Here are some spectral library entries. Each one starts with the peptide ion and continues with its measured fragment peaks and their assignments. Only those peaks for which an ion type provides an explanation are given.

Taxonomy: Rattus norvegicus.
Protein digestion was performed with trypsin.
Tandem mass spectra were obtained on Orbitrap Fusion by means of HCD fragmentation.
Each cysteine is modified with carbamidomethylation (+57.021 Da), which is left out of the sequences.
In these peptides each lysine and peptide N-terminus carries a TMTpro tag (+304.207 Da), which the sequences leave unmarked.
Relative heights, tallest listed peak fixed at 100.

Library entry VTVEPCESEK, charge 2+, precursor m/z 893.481
305.215 94 whole tag
376.288 59 a1
404.283 95 b1
451.320 83 y1
505.331 53 b2
586.388 20 b3-H2O
604.399 41 b3
667.394 26 y3
733.442 89 b4
1053.520 80 y6
1054.523 100 y6+i
How sure: firm

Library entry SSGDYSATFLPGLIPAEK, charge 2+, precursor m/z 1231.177
120.081 2 imm. F
155.082 5 int(PG)
268.166 12 int(LPG)
305.215 8 whole tag
381.250 5 int(LPGL)
392.247 9 b1
451.320 22 y1
479.279 4 b2
580.363 11 y2
651.327 31 b4
651.400 4 y3
730.442 3 y4-H2O
748.453 100 y4
814.391 11 b5
861.537 10 y5
873.428 3 a6
883.412 3 b6-H2O
901.423 13 b6
944.465 3 a7
954.449 4 b7-H2O
972.460 13 b7
1055.497 11 b8-H2O
1073.507 17 b8
1128.695 20 y8
1192.580 6 a9
1202.565 11 b9-H2O
1220.576 17 b9
1305.665 3 a10
1333.660 19 b10
How sure: firm

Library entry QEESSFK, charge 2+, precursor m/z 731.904
305.215 89 whole tag
405.278 17 a1
433.273 77 b1
451.320 100 y1
562.316 43 b2
598.388 23 y2
685.421 26 y3
691.359 37 b3
772.452 19 y4
778.391 23 b4
865.423 25 b5
How sure: firm

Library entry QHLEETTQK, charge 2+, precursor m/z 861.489
305.215 60 whole tag
405.278 35 a1
433.273 100 b1
451.320 57 y1
542.337 33 a2
570.332 78 b2
579.378 20 y2
655.421 15 a3
680.427 30 y3
683.416 28 b3
781.473 27 y4
812.459 28 b4
941.500 23 b5
1042.544 17 b6
1152.641 16 y7
1153.646 21 y7+i
How sure: firm

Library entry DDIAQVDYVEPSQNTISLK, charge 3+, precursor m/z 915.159
136.076 41 imm. Y
185.092 6 int(PS)
200.103 16 int(AQ)
216.098 12 int(SQ)
251.103 7 int(DY-CO)
279.097 6 int(DY)
295.140 16 int(PSQ-H2O)
305.214 10 whole tag
313.151 17 int(PSQ)
343.161 12 int(QVD)
420.241 12 b1
427.194 13 int(PSQN)
451.320 92 y1
528.242 7 int(PSQNT)
535.268 57 b2
564.404 38 y2
648.352 73 b3
651.436 100 y3
719.390 63 b4
764.520 26 y4
819.453 9 a5
847.448 64 b5
865.568 15 y5
946.516 21 b6
979.610 12 y6
1061.543 63 b7
1224.607 19 b8
1291.753 14 y9
1323.677 11 b9
1452.717 14 b10
How sure: firm

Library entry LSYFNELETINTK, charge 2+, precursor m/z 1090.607
120.081 7 imm. F
305.215 64 whole tag
390.304 34 a1
391.162 8 int(FNE)
418.299 100 b1
451.320 89 y1
487.320 7 b2-H2O
505.331 46 b2
552.368 40 y2
640.399 14 a3
649.383 13 y3-NH3
666.411 69 y3
668.394 33 b3
779.495 19 y4
787.468 10 a4
815.462 29 b4
880.543 34 y5
929.505 25 b5
1009.583 16 y6
1030.553 9 a6
1058.548 51 b6
1081.605 6 precursor-H2O²⁺
1082.097 15 precursor-NH3²⁺
1122.667 10 y7
1171.631 29 b7
1300.675 24 b8
1383.711 10 b9-H2O
1401.722 12 b9
How sure: firm